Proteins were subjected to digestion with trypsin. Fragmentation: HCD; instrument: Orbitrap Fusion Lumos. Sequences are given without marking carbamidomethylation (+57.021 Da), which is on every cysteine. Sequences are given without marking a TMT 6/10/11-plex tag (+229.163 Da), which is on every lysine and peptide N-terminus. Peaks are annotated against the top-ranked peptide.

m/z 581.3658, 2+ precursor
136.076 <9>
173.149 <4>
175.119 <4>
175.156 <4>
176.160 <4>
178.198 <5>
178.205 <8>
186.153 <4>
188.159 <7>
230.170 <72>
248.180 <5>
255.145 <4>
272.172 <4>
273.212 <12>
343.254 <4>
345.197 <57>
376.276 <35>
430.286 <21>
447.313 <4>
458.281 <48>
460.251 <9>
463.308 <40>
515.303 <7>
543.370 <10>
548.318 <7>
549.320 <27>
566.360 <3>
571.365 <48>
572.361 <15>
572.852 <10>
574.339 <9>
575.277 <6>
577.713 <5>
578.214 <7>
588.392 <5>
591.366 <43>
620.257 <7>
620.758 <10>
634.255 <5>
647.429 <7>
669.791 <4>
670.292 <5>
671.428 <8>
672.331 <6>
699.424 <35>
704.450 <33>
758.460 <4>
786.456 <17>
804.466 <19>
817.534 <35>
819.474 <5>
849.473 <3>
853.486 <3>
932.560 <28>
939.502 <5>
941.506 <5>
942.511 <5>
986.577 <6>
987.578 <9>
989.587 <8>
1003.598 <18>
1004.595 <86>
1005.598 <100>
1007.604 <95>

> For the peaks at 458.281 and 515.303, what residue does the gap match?
The two peaks differ by 57.022; this matches glycine (G), residue mass 57.021.

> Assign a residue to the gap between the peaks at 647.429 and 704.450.
It works out to 57.021, which fits glycine (G) (residue mass 57.021).

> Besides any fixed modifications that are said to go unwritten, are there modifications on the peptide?
Yes, modified as follows: deamidation on N1.

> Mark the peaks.
mz,ion
376.28,y1 +K
447.31,y2 +A
647.43,y4 +SI
704.45,y5 +G
817.53,y6 +L
345.20,b1 +N[Deamidated]
458.28,b2 +L
515.30,b3 +G
786.46,b6 +SIA
543.37,y3-NH3
430.29,a2
758.46,a6
572.36,p-H2O++
572.85,p-NH3++
230.17,intact tag

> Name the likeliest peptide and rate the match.
N[Deamidated]LGSIAK
Probability correct: 98%

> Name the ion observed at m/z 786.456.
m/z 786.456 is identified as b6, representing the first 6 residues (NLGSIA), charge 1+.

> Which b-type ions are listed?
b1, b2, b3 and b6.

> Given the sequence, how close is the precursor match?
Referenced to the computed m/z of 581.3658, the error is 0.0 ppm.